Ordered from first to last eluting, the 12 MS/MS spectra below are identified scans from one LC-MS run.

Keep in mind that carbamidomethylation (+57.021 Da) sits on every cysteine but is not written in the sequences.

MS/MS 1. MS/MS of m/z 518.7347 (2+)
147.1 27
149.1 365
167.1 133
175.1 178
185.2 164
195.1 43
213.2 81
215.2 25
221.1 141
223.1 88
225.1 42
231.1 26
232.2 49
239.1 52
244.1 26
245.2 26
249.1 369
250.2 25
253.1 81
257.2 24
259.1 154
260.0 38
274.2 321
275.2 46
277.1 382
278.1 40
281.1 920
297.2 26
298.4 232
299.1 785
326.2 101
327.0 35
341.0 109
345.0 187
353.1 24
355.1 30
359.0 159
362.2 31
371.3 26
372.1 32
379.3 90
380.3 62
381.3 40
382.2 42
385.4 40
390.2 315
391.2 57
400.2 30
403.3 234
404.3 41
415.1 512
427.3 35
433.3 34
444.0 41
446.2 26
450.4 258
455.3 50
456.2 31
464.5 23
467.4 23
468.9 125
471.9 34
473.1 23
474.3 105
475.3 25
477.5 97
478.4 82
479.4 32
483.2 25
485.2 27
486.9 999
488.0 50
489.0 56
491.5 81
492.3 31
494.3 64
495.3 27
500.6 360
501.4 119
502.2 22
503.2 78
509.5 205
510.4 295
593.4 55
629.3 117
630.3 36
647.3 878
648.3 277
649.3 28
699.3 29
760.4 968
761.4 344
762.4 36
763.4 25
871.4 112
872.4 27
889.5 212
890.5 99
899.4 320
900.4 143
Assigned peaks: 175.1: y1; 249.1: a2; 257.2: y2-NH3; 259.1: b2-H2O; 274.2: y2; 277.1: b2; 362.2: a3; 390.2: b3; 391.2: b3 13C; 403.3: y3; 404.3: y3 13C; 629.3: y5-H2O; 647.3: y5; 648.3: y5 13C; 760.4: y6; 761.4: y6 13C; 871.4: y7-H2O; 889.5: y7; 890.5: y7 13C
Candidate sequences:
1. M[Oxidation]ELEDEVR - 0.99
PTMs: oxidation on M1
Bonds covered: 6 of 7

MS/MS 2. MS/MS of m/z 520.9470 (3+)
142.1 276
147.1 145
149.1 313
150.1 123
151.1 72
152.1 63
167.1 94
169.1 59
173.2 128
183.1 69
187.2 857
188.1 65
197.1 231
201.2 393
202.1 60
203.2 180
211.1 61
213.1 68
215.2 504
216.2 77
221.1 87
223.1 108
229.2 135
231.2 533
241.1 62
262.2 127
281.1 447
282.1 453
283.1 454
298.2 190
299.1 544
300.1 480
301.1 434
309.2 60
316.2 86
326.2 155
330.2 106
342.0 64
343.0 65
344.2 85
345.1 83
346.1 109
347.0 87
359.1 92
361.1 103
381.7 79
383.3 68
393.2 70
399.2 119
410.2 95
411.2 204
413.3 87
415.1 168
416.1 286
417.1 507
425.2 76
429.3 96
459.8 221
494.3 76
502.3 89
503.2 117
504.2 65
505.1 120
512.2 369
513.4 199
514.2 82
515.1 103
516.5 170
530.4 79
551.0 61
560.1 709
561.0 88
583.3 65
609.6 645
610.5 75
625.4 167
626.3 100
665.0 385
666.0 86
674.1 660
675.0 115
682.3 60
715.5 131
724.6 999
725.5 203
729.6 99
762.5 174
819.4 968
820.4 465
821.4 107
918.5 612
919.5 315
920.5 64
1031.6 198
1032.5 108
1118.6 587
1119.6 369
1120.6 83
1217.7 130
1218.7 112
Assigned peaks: 147.1: y1; 187.2: a2; 197.1: b2-H2O; 213.1: y3++; 215.2: b2; 262.2: y2; 316.2: a3; 326.2: b3-H2O; 344.2: b3; 381.7: y6++; 410.2: y7++; 425.2: y3; 459.8: y8++ or b9-H2O++; 494.3: y4-H2O; 502.3: a5; 512.2: y4; 515.1: prec-H2O+++; 516.5: y9++ or b10-H2O++; 530.4: b5; 551.0: y10-H2O++; 560.1: y10++; 609.6: y11++; 625.4: y5; 674.1: y12++; 715.5: y13-H2O++; 724.6: y13++; 762.5: y6; 819.4: y7; 820.4: y7 13C; 918.5: y8; 919.5: y8 13C; 1031.6: y9; 1032.5: y9 13C; 1118.6: y10; 1119.6: y10 13C; 1217.7: y11; 1218.7: y11 13C
Candidate sequences:
1. ITEVSLVGHLSYDK - 0.99
PTMs: none
Bonds covered: 13 of 13

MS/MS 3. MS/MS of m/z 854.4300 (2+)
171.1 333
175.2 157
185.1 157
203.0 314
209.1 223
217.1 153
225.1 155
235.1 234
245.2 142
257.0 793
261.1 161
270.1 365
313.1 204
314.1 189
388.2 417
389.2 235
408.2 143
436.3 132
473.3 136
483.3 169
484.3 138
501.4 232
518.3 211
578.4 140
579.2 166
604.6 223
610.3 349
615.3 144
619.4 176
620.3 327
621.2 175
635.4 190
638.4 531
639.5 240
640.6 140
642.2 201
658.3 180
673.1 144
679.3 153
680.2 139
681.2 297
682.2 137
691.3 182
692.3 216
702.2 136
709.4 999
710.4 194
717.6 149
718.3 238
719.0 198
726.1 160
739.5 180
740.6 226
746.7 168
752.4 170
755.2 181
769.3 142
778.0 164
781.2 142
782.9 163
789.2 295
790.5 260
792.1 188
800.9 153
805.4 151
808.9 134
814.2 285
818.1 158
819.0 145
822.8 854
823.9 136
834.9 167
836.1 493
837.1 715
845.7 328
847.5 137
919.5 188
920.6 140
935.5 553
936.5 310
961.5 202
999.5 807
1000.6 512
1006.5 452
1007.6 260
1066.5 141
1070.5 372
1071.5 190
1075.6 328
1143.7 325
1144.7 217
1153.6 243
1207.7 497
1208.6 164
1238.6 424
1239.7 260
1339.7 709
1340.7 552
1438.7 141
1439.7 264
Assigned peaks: 175.2: a2; 185.1: b2-H2O; 203.0: b2; 388.2: b4; 408.2: y3; 473.3: a5; 483.3: b5-H2O; 501.4: b5; 610.3: a6; 620.3: b6-H2O; 638.4: b6; 639.5: b6 13C; 642.2: y5; 691.3: b7-H2O; 709.4: b7; 710.4: b7 13C; 789.2: y6; 845.7: prec-H2O++; 919.5: b9; 920.6: b9 13C; 999.5: y8; 1000.6: y8 13C; 1066.5: b10; 1070.5: y9; 1071.5: y9 13C; 1153.6: b11; 1207.7: y10; 1208.6: y10 13C
Candidate sequences:
1. TTANLHAPIFSM[Oxidation]NFK - 0.99
PTMs: oxidation on M12
Bonds covered: 9 of 14

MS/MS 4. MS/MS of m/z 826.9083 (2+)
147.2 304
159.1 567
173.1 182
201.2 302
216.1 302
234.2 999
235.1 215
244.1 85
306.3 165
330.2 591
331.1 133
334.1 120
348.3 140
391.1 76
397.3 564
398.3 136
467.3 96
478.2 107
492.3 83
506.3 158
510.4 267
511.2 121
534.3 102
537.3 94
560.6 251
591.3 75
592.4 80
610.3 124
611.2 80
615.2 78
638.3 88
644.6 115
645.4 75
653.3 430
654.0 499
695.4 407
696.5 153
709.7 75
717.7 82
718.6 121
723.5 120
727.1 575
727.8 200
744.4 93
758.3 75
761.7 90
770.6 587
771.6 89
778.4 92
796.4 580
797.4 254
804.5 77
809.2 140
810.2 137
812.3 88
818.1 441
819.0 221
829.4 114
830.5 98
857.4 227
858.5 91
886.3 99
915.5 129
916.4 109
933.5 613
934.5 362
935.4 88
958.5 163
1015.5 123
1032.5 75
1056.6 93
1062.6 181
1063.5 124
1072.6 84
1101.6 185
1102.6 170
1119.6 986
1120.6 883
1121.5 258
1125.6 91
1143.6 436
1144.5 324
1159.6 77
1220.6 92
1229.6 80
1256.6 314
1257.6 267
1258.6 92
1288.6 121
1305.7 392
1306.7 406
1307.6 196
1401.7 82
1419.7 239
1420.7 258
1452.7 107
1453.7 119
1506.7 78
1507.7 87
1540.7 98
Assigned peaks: 147.2: y1; 159.1: imm W; 201.2: b2; 216.1: y2-H2O; 234.2: y2; 330.2: b3-H2O; 348.3: b3; 397.3: y3; 398.3: y3 13C; 467.3: y8++; 506.3: a4; 510.4: y4; 511.2: y4 13C; 534.3: b4; 591.3: b5; 638.3: y5; 653.3: y11++; 695.4: y6; 696.5: y6 13C; 727.1: y12++; 770.6: y13++; 778.4: y7-H2O; 796.4: y7; 797.4: y7 13C; 818.1: prec-H2O++; 829.4: a7; 857.4: b7; 858.5: b7 13C; 915.5: y8-H2O; 933.5: y8; 934.5: y8 13C; 958.5: b8; 1015.5: b9; 1062.6: y9; 1063.5: y9 13C; 1101.6: y10-H2O; 1119.6: y10; 1120.6: y10 13C; 1125.6: b10-H2O; 1143.6: b10; 1144.5: b10 13C; 1256.6: b11; 1257.6: b11 13C; 1305.7: y11; 1401.7: b12-H2O; 1419.7: b12; 1420.7: b12 13C; 1452.7: y12; 1453.7: y12 13C; 1506.7: b13; 1507.7: b13 13C
Candidate sequences:
1. LSFWGEHTGQLYSK - 0.99
PTMs: none
Bonds covered: 13 of 13

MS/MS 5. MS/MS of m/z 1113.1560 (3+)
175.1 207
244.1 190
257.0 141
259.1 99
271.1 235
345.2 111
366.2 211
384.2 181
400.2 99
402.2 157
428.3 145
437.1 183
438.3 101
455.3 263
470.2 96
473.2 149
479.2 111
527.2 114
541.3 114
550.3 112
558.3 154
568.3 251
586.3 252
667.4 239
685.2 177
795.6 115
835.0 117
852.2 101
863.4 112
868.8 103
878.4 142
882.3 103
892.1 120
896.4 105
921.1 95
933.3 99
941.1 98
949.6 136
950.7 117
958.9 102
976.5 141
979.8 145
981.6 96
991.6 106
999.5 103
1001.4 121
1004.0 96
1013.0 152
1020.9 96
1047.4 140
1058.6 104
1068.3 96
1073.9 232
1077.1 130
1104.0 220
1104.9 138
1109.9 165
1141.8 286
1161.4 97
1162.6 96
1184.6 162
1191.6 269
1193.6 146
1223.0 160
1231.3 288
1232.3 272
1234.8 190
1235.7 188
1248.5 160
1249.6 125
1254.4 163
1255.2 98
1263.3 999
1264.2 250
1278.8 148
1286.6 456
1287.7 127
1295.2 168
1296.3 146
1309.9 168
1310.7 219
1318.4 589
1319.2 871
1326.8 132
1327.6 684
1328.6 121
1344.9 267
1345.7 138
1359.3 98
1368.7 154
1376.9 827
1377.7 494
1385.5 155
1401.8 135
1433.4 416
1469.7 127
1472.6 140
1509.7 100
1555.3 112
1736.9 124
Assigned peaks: 175.1: y1; 384.2: b5-H2O; 402.2: b5; 437.1: y3; 455.3: b6-H2O; 473.2: b6; 568.3: b7-H2O; 586.3: b7; 667.4: b8-H2O; 685.2: b8; 933.3: y15++ or b19++; 1047.4: y8; 1077.1: y18++; 1141.8: y19++; 1161.4: y9; 1234.8: y21++; 1248.5: y10; 1249.6: y10 13C; 1263.3: y22++; 1286.6: a14; 1376.9: y24++; 1385.5: y11; 1433.4: y25++; 1472.6: y12 or b16; 1736.9: y14
Candidate sequences:
1. GTAGDALVQGSVEEGTEYTSHSNM[Oxidation]QFSTFDR - 0.99
PTMs: oxidation on M24
Bonds covered: 15 of 30

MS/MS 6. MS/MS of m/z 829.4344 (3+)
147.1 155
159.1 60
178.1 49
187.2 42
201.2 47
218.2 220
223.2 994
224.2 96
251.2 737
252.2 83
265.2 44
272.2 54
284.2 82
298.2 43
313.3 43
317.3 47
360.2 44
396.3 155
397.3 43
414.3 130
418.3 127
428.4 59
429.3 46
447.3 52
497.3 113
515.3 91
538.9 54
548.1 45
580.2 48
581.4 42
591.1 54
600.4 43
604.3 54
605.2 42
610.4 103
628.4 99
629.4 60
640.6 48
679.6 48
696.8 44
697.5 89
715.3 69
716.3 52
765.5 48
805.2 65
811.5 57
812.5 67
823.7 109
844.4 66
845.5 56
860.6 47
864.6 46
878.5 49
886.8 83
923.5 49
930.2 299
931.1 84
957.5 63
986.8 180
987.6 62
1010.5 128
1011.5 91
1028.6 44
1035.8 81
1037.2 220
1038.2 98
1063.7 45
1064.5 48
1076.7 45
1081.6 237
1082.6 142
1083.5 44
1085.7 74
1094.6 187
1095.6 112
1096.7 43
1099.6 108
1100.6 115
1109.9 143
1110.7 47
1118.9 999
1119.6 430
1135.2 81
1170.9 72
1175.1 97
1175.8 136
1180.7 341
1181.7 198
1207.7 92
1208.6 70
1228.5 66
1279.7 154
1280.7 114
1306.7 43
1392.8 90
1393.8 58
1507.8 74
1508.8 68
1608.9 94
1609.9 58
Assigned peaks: 147.1: y1; 159.1: y3++; 201.2: y2-NH3; 218.2: y2; 223.2: a2; 251.2: b2; 317.3: y3; 396.3: b3-H2O; 397.3: b3-H2O 13C; 414.3: b3; 418.3: y4; 497.3: b4-H2O; 515.3: b4; 600.4: a5; 610.4: b5-H2O; 628.4: b5; 640.6: y12++; 715.3: b6; 823.7: prec-H2O+++; 860.6: b7-H2O; 878.5: b7; 886.8: y16++; 923.5: y8; 930.2: y17++; 986.8: y18++; 1010.5: y9; 1011.5: y9 13C; 1037.2: y19++; 1064.5: y10-NH3; 1081.6: y10; 1082.6: y10 13C; 1085.7: b19++; 1094.6: b9; 1095.6: b9 13C; 1118.9: y20++; 1135.2: b20++; 1170.9: b21++; 1175.1: y21++; 1180.7: y11; 1181.7: y11 13C; 1207.7: b10; 1208.6: b10 13C; 1279.7: y12; 1280.7: y12 13C; 1306.7: b11; 1392.8: y13; 1393.8: y13 13C; 1507.8: y14; 1508.8: y14 13C; 1608.9: y15; 1609.9: y15 13C
Candidate sequences:
1. HIYTISYTDLVVASYRADTVAK - 0.99
PTMs: none
Bonds covered: 18 of 21

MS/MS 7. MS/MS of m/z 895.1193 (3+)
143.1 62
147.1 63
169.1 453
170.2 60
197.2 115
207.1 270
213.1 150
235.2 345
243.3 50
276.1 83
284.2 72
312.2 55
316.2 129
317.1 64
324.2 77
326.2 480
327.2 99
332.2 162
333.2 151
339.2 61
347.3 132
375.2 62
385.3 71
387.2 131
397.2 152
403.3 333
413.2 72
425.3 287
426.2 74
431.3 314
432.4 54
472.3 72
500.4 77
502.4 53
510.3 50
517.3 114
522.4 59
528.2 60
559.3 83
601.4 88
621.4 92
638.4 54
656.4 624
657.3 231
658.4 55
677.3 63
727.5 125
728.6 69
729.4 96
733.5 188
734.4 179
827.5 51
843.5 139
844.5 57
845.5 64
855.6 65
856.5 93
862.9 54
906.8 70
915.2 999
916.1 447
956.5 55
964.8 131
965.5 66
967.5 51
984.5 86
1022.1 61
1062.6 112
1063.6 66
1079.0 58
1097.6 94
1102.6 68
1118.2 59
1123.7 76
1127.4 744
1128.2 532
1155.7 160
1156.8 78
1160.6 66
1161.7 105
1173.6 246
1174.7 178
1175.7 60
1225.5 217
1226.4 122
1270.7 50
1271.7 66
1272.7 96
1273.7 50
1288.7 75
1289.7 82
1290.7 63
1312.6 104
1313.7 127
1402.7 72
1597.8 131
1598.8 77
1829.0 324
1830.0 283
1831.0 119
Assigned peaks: 147.1: y1; 207.1: a2; 235.2: b2; 316.2: y2-NH3; 332.2: b3; 333.2: y2; 403.3: a4; 413.2: b4-H2O; 431.3: b4; 432.4: b4 13C; 510.3: b5-H2O; 528.2: b5; 559.3: y4; 638.4: y5-H2O; 656.4: y5; 657.3: y5 13C; 727.5: y6; 728.6: y6 13C; 827.5: a8; 855.6: b8; 856.5: y7; 915.2: y16++; 964.8: y17++; 967.5: y8-NH3; 984.5: y8; 1097.6: y9; 1118.2: y20-H2O++; 1127.4: y20++; 1225.5: y22++; 1312.6: y11; 1829.0: y16; 1830.0: y16 13C
Candidate sequences:
1. M[Oxidation]SPVPDLVPGSFKSQLQEAPPEWK - 0.99
PTMs: oxidation on M1
Bonds covered: 15 of 23

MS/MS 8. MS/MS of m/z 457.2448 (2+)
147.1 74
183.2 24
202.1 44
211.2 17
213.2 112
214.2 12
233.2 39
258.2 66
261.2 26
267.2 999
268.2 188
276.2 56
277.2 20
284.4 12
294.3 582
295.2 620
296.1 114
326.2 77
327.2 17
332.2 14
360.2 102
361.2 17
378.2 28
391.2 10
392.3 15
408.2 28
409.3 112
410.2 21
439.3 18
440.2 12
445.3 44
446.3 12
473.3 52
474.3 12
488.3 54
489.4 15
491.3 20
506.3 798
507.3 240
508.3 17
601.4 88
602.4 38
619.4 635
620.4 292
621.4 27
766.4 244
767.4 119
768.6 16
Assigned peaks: 147.1: y1; 267.2: a2; 276.2: y2-H2O; 294.3: y2; 295.2: b2; 408.2: b3; 409.3: y3; 410.2: y3 13C; 488.3: y4-H2O; 506.3: y4; 507.3: y4 13C; 601.4: y5-H2O; 619.4: y5; 620.4: b5; 621.4: b5 13C; 766.4: y6; 767.4: b6; 768.6: b6 13C
Candidate sequences:
1. FFLPDFK - 0.99
PTMs: none
Bonds covered: 6 of 6

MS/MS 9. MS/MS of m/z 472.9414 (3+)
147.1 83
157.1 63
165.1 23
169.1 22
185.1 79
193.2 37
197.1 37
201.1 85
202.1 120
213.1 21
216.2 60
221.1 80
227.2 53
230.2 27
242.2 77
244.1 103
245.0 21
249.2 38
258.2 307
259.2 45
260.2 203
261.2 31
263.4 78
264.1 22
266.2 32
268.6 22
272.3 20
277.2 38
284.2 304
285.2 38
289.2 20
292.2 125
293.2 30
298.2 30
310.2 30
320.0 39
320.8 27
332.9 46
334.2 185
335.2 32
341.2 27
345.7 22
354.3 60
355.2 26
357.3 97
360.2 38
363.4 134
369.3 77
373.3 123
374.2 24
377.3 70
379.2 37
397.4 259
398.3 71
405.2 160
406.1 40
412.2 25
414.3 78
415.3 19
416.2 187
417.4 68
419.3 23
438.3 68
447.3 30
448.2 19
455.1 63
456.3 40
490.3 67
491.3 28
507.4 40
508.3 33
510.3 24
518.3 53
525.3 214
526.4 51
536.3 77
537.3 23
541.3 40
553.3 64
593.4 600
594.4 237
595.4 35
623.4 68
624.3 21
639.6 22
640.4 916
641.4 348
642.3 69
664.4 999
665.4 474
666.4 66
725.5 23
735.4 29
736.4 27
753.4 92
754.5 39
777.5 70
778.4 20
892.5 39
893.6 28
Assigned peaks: 147.1: y1; 157.1: a2; 185.1: b2; 260.2: y2; 266.2: b3-H2O; 284.2: b3; 373.3: y3; 374.2: y3 13C; 379.2: b4-H2O; 397.4: b4; 398.3: b4 13C; 525.3: b5; 526.4: b5 13C; 536.3: y4; 537.3: y4 13C; 593.4: y5; 594.4: y5 13C; 640.4: b6; 641.4: b6 13C; 664.4: y6; 753.4: b7; 754.5: b7 13C; 777.5: y7; 778.4: y7 13C; 892.5: y8; 893.6: y8 13C
Candidate sequences:
1. SPVLQDIAGYLLK - 0.99
PTMs: none
Bonds covered: 11 of 12

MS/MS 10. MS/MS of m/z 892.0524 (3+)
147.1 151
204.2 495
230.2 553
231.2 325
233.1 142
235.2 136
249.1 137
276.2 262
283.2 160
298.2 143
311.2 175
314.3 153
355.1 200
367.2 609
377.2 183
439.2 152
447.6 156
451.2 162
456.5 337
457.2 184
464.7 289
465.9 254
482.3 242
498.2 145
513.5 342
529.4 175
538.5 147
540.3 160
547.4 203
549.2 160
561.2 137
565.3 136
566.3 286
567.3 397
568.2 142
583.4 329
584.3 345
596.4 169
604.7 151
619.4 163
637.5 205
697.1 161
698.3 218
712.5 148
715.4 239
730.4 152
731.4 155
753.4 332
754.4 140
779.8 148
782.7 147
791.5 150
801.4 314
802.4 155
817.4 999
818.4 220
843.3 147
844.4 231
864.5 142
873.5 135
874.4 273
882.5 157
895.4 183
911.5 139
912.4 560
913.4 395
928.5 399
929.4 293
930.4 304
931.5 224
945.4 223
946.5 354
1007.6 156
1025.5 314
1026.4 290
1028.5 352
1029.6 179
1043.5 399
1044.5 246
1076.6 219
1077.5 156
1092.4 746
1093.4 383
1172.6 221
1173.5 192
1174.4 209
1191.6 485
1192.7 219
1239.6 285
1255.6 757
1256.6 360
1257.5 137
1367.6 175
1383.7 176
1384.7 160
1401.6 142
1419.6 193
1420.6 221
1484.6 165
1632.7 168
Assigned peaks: 147.1: y1; 204.2: y2; 298.2: b3-NH3; 355.1: b4-NH3; 367.2: y3; 451.2: b5-H2O; 482.3: y4; 566.3: y5-NH3 or b6-H2O; 567.3: b6-NH3; 568.2: b6-NH3 13C; 583.4: y5; 584.3: b6; 637.5: b12-H2O++; 698.3: b7-NH3; 715.4: b7; 730.4: y6; 817.4: y7; 818.4: y7 13C; 843.3: b8; 912.4: b9-H2O; 913.4: b9-H2O 13C; 930.4: b9; 931.5: b9 13C; 945.4: y8; 1025.5: b10-H2O; 1043.5: b10; 1044.5: b10 13C; 1092.4: y9; 1093.4: y9 13C; 1255.6: y10; 1256.6: y10 13C; 1383.7: y11; 1384.7: y11 13C; 1401.6: b13-H2O; 1419.6: b13; 1484.6: y12
Candidate sequences:
1. QADGPDMQSLFTQYFQSM[Oxidation]TDYGK - 0.99
PTMs: oxidation on M18
Bonds covered: 17 of 22

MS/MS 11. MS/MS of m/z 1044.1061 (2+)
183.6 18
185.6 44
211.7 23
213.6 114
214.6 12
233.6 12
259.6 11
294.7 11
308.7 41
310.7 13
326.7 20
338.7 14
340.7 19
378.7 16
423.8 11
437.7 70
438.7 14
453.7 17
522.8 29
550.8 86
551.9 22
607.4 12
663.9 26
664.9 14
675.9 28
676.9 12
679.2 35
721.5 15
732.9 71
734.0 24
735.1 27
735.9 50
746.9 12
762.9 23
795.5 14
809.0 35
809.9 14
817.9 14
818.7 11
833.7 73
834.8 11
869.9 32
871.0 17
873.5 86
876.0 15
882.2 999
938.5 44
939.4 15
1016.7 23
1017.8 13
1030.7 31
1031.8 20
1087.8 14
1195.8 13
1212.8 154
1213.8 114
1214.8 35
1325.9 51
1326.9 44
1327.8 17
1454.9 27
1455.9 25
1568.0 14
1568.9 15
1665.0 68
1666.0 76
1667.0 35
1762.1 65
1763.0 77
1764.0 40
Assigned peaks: 213.6: b2; 938.5: y17++; 1016.7: y9; 1017.8: y9 13C; 1212.8: y11; 1213.8: y11 13C; 1325.9: y12; 1326.9: y12 13C; 1454.9: y13; 1455.9: y13 13C; 1665.0: y15; 1666.0: y15 13C; 1762.1: y16; 1763.0: y16 13C
Candidate sequences:
1. LVLPPLELPVFHGPGNLFK - 0.99
PTMs: none
Bonds covered: 7 of 18

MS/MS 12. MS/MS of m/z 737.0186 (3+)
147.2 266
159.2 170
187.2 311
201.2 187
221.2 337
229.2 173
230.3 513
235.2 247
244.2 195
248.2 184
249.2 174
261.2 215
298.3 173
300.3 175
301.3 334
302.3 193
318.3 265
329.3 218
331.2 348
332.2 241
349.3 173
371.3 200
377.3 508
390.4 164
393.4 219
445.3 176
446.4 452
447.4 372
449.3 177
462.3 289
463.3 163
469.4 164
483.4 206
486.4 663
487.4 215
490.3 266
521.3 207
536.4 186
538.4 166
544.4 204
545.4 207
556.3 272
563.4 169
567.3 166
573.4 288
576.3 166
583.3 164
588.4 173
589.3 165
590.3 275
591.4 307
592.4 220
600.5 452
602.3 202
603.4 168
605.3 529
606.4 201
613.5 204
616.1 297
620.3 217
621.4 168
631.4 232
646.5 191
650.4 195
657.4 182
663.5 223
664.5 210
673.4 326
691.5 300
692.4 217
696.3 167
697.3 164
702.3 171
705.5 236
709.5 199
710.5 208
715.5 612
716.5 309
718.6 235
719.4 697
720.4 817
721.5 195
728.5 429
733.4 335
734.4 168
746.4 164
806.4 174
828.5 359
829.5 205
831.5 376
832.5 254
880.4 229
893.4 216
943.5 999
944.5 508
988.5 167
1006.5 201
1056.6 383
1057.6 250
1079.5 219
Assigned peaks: 147.2: y1; 230.3: b3; 261.2: y2; 300.3: y3-H2O; 318.3: y3; 371.3: y4-H2O; 486.4: y5; 487.4: y5 13C; 521.3: b6; 600.5: y6; 602.3: y11++ or b7-H2O; 620.3: b7; 673.4: b8-H2O; 691.5: b8 or b14++; 715.5: y7; 716.5: y7 13C; 806.4: b9; 828.5: y8; 829.5: y8 13C; 943.5: y9; 944.5: y9 13C; 1006.5: b11; 1056.6: y10; 1057.6: y10 13C
Candidate sequences:
1. GGDSGFVADLSFLDLDNPAGNK - 0.99
PTMs: none
Bonds covered: 14 of 21

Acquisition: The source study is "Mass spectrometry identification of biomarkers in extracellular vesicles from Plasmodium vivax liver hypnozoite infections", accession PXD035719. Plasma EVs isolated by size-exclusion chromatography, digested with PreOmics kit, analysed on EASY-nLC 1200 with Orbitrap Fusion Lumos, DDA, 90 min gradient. Experimental condition: material: plasma extracellular vesicles. The proteins had been digested by trypsin. Instrument: Orbitrap Fusion Lumos (fragmentation by HCD). MS2 resolution: low (0.5 m/z tolerance).